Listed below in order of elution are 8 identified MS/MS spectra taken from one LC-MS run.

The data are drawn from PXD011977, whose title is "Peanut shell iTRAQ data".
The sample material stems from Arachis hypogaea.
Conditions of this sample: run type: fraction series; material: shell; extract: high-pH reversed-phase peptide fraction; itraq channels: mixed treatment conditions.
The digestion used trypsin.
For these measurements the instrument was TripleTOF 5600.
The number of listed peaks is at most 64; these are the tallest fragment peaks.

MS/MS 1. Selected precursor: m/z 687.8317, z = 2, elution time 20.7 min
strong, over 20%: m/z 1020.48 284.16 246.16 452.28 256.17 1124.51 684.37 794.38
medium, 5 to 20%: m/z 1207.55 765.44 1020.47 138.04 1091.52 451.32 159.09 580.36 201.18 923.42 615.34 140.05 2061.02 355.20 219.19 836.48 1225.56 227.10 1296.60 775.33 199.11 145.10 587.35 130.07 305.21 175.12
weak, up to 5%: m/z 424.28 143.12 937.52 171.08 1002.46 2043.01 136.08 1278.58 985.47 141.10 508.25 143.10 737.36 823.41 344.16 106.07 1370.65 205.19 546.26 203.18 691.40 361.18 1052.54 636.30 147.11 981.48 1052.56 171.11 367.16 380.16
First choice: (+42.01)-AGLAPEGTQFDAR - 99%
Molecular formula: C59H91N17O21 | Monoisotopic mass: 1373.6575 Da | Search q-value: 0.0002
Annotated peaks:
| m/z | ion |
|---|---|
| 143.12 | internal-GL-CO |
| 171.08 | b2 |
| 171.11 | internal-GL |
| 175.12 | y1 |
| 199.11 | internal-PE-CO |
| 227.10 | internal-PE |
| 246.16 | y2 |
| 256.17 | a3 |
| 284.16 | b3 |
| 355.20 | b4 |
| 361.18 | y3 |
| 508.25 | y4 |
| 546.26 | y10²⁺ |
| 636.30 | y5 |
| 737.36 | y6 |
| 794.38 | y7 |
| 923.42 | y8 |
| 1002.46 | y9-H2O |
| 1020.48 | y9 |
| 1091.52 | y10 |

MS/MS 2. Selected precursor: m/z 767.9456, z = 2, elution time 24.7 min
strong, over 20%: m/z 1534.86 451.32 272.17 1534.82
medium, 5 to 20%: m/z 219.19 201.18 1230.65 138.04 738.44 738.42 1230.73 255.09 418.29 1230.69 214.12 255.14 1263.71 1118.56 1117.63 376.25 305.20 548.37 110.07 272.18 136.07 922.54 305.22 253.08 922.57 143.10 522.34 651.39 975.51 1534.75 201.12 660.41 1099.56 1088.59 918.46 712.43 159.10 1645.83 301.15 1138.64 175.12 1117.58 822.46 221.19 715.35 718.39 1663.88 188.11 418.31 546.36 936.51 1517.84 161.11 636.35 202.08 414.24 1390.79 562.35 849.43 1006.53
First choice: (+304.21)-LQNYVVIEPR - 99%
Molecular formula: C63[13C]7H115N18[15N]O19 | Monoisotopic mass: 1533.8822 Da | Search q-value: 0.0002
Annotated peaks:
| m/z | ion |
|---|---|
| 136.07 | imm Y |
| 175.12 | y1 |
| 255.14 | y2-NH3 |
| 272.17 | y2 |
| 418.29 | b1 |
| 712.43 | y6 |
| 1099.56 | y9-H2O |
| 1117.58 | y9 |
| 1117.63 | b7-NH3 |
| 1263.71 | b8 |

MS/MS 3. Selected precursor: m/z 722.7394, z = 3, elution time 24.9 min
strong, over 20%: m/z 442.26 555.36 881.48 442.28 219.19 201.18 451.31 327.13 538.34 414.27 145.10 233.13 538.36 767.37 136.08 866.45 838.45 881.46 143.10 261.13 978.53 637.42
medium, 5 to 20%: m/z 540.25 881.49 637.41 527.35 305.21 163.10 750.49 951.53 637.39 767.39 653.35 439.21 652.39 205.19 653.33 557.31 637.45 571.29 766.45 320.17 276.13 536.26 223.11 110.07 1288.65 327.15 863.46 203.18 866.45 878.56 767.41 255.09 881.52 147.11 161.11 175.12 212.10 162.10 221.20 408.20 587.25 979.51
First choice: (+304.21)-HLPNDPYFQLVSK(+304.21) - 99%
Molecular formula: C87[13C]14H156N24[15N]2O26 | Monoisotopic mass: 2165.2094 Da | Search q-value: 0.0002
Annotated peaks:
| m/z | ion |
|---|---|
| 110.07 | imm H |
| 136.08 | imm Y |
| 305.21 | whole tag |
| 327.13 | internal-PND |
| 414.27 | a1 |
| 442.26 | b1 |
| 451.31 | y1 |
| 527.35 | a2 |
| 538.34 | y2 |
| 555.36 | b2 |
| 571.29 | b7²⁺ |
| 637.42 | y3 |
| 750.49 | y4 |
| 766.45 | b4 |
| 863.46 | b5-H2O |
| 878.56 | y5 |
| 881.48 | b5 |
| 978.53 | b6 |
| 1288.65 | b8 |

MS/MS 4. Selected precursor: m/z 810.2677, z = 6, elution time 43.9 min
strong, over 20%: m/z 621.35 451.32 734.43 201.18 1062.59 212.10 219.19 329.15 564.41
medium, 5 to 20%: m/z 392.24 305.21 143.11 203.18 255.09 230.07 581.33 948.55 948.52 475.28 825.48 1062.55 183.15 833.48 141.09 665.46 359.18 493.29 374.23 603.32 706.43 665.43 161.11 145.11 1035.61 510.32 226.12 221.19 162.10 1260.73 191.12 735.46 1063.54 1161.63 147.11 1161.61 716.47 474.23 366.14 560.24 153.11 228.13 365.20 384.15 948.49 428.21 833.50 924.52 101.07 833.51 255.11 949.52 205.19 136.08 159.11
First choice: (+304.21)-STQIVDNVVQGSQASVENIDDK(+304.21)TPQPNFNSPLC(+57.02)TLK(+304.21) - 90%
Molecular formula: C188[13C]21H343N56[15N]3O70S | Monoisotopic mass: 4855.5430 Da | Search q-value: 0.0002
Annotated peaks:
| m/z | ion |
|---|---|
| 101.07 | imm Q |
| 212.10 | internal-PN |
| 228.13 | internal-VQ |
| 305.21 | whole tag |
| 329.15 | internal-VDN |
| 392.24 | b1 |
| 428.21 | internal-VDNV |
| 451.32 | y1 |
| 475.28 | b2-H2O |
| 493.29 | b2 |
| 560.24 | internal-PNFNS |
| 564.41 | y2 |
| 621.35 | b3 |
| 734.43 | b4 |
| 825.48 | y4 |
| 833.50 | b5 |
| 948.52 | b6 |
| 1035.61 | y6 |
| 1062.59 | b7 |
| 1161.63 | b8 |
| 1260.73 | b9 |

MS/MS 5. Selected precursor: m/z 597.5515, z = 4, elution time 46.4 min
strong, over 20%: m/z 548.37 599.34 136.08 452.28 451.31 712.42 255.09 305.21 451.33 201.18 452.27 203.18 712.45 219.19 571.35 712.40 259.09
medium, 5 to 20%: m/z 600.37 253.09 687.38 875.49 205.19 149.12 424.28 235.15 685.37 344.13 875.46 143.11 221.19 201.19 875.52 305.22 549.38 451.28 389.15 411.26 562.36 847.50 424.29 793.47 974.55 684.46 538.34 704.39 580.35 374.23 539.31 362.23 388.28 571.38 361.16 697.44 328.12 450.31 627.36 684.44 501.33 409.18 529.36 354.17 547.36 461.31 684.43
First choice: (+304.21)-FFIYVQNYEESDPK(+304.21) - 99%
Molecular formula: C98[13C]14H163N23[15N]2O32 | Monoisotopic mass: 2386.2306 Da | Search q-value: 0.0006 | Protein: Guanosine nucleotide diphosphate dissociation inhibitor (Ahy_A03g010704, A0A445DN92)
Annotated peaks:
| m/z | ion |
|---|---|
| 136.08 | imm Y |
| 305.21 | whole tag |
| 424.29 | a1 |
| 451.31 | y1 |
| 452.28 | b1 |
| 548.37 | y2 |
| 571.35 | a2 |
| 599.34 | b2 |
| 684.44 | a3 |
| 712.42 | b3 |
| 847.50 | a4 |
| 875.49 | b4 |
| 974.55 | b5 |

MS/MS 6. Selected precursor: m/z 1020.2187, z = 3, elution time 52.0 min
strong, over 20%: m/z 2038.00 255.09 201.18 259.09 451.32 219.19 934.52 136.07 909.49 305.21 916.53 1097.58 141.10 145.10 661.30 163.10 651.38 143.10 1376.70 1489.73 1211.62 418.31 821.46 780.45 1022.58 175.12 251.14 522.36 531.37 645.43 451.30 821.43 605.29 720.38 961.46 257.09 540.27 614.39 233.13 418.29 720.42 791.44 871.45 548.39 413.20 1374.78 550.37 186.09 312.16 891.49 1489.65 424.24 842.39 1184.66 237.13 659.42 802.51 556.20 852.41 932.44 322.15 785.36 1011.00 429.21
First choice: (+304.21)-TWQTIYNYDITYGLLEEEAK(+304.21) - 90%
Molecular formula: C127[13C]14H212N30[15N]2O43 | Monoisotopic mass: 3057.5796 Da | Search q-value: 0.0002
Annotated peaks:
| m/z | ion |
|---|---|
| 136.07 | imm Y |
| 451.32 | y1 |
| 522.36 | y2 |
| 720.38 | y10-NH3²⁺ |
| 780.45 | y4 |
| 821.46 | b4 |
| 891.49 | y5-H2O |
| 909.49 | y5 |
| 916.53 | b5-H2O |
| 934.52 | b5 |
| 1022.58 | y6 |
| 1097.58 | b6 |
| 1211.62 | b7 |
| 1489.73 | b9 |

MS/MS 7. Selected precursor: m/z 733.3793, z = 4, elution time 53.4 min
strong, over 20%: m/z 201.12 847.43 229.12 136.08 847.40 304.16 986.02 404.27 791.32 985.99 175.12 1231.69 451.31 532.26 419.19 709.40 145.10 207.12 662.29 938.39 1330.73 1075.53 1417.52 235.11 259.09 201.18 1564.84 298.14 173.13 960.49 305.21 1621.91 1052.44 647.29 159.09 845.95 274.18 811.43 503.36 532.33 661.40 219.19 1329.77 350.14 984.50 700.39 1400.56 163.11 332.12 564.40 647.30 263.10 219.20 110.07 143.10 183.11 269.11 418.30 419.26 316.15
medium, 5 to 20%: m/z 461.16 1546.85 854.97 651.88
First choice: (+304.21)-VVSALRDEGVSFGSFDILSDEEVR - 99%
Molecular formula: C121[13C]7H204N33[15N]O44 | Monoisotopic mass: 2929.4976 Da | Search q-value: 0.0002 | Protein: Thioredoxin domain-containing protein (Ahy_B03g063225, A0A444ZWJ4)
Annotated peaks:
| m/z | ion |
|---|---|
| 175.12 | y1 |
| 274.18 | y2 |
| 298.14 | internal-LSD-H2O |
| 305.21 | whole tag |
| 316.15 | internal-LSD |
| 404.27 | b1 |
| 532.26 | y4 |
| 647.30 | y5 |
| 700.39 | b11-H2O²⁺ |
| 709.40 | b11²⁺ |
| 845.95 | b14-H2O²⁺ |
| 847.40 | y7 |
| 854.97 | b14²⁺ |
| 960.49 | y8 |
| 986.02 | b16²⁺ |
| 1075.53 | y9 |
| 1231.69 | b9 |
| 1546.85 | b12-H2O |
| 1564.84 | b12 |
| 1621.91 | b13 |

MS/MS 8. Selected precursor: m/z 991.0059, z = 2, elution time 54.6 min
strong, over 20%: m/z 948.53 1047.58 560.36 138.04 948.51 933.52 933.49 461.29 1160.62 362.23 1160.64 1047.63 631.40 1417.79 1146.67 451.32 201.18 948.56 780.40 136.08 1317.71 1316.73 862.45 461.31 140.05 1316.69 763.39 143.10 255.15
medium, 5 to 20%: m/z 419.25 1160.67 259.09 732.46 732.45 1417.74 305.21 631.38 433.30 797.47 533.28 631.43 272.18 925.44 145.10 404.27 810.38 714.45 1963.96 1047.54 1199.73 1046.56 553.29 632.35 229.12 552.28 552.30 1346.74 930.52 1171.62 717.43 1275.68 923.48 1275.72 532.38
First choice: (+304.21)-NFEDIYDLDVFMR - 90%
Molecular formula: C83[13C]7H133N20[15N]O27S | Monoisotopic mass: 1979.9606 Da | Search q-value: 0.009
Annotated peaks:
| m/z | ion |
|---|---|
| 136.08 | imm Y |
| 305.21 | whole tag |
| 419.25 | b1 |
| 552.30 | y4 |
| 763.39 | y6-NH3 |
| 780.40 | y6 |
| 923.48 | b5 |